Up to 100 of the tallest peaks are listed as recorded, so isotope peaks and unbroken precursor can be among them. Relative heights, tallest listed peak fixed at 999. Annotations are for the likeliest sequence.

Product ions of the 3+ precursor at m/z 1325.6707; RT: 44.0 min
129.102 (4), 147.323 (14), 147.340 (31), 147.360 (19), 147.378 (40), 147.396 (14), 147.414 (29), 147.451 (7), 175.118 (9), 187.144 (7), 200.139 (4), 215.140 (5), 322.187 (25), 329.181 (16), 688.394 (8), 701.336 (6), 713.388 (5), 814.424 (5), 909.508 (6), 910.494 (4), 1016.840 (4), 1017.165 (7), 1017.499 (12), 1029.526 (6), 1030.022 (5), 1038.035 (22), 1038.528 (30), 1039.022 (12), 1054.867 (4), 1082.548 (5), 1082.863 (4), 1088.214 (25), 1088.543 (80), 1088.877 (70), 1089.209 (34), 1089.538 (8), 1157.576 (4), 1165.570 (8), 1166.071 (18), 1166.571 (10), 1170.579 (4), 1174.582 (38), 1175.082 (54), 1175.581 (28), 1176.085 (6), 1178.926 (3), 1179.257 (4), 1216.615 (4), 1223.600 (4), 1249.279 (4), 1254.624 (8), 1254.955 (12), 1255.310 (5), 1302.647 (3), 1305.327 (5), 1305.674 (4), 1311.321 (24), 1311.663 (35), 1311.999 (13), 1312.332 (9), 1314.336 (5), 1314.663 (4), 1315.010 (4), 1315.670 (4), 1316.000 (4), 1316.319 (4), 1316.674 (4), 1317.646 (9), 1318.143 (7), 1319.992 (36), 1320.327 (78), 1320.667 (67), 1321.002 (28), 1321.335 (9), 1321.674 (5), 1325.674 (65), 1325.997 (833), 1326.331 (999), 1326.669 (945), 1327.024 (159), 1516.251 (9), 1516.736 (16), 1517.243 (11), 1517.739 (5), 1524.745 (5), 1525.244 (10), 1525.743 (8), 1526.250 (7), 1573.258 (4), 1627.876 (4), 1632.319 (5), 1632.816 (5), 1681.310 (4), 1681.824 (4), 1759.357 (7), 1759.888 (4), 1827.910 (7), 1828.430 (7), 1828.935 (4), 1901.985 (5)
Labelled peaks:
y1 +R 175.118
y2 +F 322.187
y17++ 1038.035
y20++ +ASD 1174.582
y26++ 1524.745
b2 +TI 215.140
b3 +N 329.181
b7 713.388
b8 +T 814.424
y17-NH3++ 1029.526
y20-H2O++ 1165.570
y20-NH3++ 1166.071
y21-NH3++ 1223.600
y26-NH3++ 1516.251
b9-H2O 909.508
b9-NH3 910.494
a2 187.144
precursor-NH3+++ 1319.992
precursor+++ 1325.674
internal PMFPLD 701.336
y17-NH3++ M+1 1030.022
y17++ M+1 1038.528
y17++ M+2 1039.022
y20-NH3++ M+1 1166.571
y20++ M+1 1175.082
y20++ M+2 1175.581
y20++ M+3 1176.085
precursor-NH3+++ M+1 1320.327
precursor-NH3+++ M+2 1320.667
precursor-NH3+++ M+3 1321.002
y26++ M+1 1525.244
y26++ M+2 1525.743
y26++ M+3 1526.250
Call: TINIGVDTLPMFPLDASDRNRTSPFAFTGNKFEFR - high
Modified residues: none; Calculated monoisotopic mass: 3973.9785 Da; Error: +3.0 ppm; Taxon: Akkermansia muciniphila; Order not fixed by the main ion series: T1-I2, I4-D7, P10-D15, A16-D18, R19-E33

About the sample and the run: The sample was prepared from Akkermansia muciniphila ATCC BAA-835. The protease here was trypsin. Run on Orbitrap Exploris 480, fragmented with HCD.